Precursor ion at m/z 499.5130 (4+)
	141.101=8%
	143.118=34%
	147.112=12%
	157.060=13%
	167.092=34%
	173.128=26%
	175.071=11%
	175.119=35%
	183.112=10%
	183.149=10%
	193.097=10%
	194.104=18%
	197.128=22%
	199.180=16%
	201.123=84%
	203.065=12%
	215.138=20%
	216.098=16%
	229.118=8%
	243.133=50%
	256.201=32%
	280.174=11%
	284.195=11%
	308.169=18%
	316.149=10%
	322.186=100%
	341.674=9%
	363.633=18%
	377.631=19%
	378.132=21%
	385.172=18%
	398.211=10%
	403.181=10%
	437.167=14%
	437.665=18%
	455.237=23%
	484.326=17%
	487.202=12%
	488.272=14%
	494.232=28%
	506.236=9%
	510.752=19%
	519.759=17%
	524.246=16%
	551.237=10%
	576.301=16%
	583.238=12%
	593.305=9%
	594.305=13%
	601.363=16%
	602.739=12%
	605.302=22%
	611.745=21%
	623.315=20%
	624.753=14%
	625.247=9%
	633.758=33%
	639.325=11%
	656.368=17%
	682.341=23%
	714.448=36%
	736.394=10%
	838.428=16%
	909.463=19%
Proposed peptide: SDISLSQLLEAGVHFGH(+57.02)K (fair); SDISLSQLLEAGVH(+57.02)FGHK (speculative)
Same sequence; the site is what is uncertain.
Precursor neutral mass: 1994.023 Da
Annotation under the best match: 147.112 = y1; 398.211 = y3; 682.341 = y5; 341.674 = y5^2; 838.428 = y7; 909.463 = y8; 455.237 = y8^2; 519.759 = y9^2; 576.301 = y10^2; 203.065 = b2; 316.149 = b3; 403.181 = b4; 510.752 = y9-18^2; 385.172 = b4-18; 175.071 = a2

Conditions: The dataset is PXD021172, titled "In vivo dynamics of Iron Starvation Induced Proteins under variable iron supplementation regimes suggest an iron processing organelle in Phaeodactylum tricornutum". Taxon: Phaeodactylum tricornutum. Experimental condition: material: cells. For digestion, trypsin was used. The instrument was Q Exactive Plus.